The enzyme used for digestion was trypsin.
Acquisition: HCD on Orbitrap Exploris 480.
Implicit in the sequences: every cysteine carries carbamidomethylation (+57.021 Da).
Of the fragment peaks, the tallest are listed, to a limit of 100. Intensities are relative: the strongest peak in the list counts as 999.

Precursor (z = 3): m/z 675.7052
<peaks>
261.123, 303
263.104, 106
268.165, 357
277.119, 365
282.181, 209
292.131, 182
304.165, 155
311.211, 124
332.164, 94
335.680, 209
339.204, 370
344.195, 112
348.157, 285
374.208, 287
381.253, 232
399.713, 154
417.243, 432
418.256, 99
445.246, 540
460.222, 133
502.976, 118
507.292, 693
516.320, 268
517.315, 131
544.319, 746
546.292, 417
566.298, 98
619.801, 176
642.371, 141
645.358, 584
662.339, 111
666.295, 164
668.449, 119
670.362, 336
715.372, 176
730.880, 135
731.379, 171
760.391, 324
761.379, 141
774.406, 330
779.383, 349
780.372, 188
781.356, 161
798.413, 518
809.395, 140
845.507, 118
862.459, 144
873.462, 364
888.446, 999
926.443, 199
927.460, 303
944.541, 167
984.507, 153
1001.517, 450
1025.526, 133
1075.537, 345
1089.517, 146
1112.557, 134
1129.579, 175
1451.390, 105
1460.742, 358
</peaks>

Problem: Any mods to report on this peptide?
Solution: No, none to report.

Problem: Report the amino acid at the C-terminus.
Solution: Arginine [R].

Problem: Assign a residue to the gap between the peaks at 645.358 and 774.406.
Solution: With a residue mass of 129.043, glutamate (E) matches the gap of 129.048.

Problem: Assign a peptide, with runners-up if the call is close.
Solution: LIPAVAPAYQLNEVELER (confidence 0.99)

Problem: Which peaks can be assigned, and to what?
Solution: internal PAV = 268.165; internal IPA = 282.181; y2 = 304.165; internal PAY = 332.164; internal PAVA = 339.204; internal IPAV = 381.253; y3 = 417.243; internal PAYQ = 460.222; internal PAVAPA = 507.292; y4 = 546.292; y5 = 645.358; y12^2 = 730.880; y12^2 isotope = 731.379; y6 = 774.406; y7 = 888.446; y8-NH3 = 984.507; y8 = 1001.517; y9-NH3 = 1112.557; y9 = 1129.579; y12 = 1460.742

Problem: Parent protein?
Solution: Response regulator (MXAN_6627, Q1CXX8), residues 407 to 424.